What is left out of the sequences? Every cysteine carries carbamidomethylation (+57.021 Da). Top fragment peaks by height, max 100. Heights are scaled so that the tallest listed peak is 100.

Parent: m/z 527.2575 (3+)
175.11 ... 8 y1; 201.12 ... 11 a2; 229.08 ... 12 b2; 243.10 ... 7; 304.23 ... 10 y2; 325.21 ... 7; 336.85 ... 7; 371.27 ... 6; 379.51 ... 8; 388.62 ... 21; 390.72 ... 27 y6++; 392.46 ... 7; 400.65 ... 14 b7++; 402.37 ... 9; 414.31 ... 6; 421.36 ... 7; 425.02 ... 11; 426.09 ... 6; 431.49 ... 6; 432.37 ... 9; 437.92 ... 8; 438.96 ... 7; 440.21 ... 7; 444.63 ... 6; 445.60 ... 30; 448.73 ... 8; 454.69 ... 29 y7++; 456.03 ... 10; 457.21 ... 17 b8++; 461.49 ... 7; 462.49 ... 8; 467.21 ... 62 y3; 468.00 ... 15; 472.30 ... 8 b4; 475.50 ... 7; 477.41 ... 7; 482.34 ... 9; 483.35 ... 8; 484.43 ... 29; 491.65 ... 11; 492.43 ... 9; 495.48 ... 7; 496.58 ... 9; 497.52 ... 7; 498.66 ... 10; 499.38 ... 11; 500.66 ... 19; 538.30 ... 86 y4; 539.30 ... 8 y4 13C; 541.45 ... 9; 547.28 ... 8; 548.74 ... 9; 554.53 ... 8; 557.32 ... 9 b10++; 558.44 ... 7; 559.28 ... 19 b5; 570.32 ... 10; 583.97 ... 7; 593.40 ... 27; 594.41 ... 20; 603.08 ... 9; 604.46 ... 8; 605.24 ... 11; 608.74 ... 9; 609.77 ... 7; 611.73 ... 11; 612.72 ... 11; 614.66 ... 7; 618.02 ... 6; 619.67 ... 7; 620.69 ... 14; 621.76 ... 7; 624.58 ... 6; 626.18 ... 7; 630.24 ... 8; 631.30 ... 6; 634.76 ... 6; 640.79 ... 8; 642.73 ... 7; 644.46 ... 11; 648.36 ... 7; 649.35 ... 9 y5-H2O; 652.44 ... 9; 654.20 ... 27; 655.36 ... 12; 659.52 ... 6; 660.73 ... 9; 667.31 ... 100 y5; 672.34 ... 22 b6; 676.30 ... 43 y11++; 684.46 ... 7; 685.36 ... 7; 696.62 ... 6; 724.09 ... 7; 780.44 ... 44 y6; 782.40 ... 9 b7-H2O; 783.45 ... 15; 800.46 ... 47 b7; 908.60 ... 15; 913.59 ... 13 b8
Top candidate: DLENSLQIEAYER (prob. 0.99)
Molecular formula: C67H106N18O26
Matched intensity: 44%
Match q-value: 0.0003
Order taken from the database: D1-L2, E3-N4

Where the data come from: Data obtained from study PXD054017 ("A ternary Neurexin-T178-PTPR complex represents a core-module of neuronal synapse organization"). Organisms in this study: Mus musculus and Rattus norvegicus. The sample: material: brain membrane fraction; genotype: NRX3 knockout; treatment: affinity purification with anti-NRX3; method: Orbitrap Elite, CID top10. Digestion protease: trypsin. The technique used to fragment the peptides was CID. MS2 resolution: low (0.5 m/z tolerance).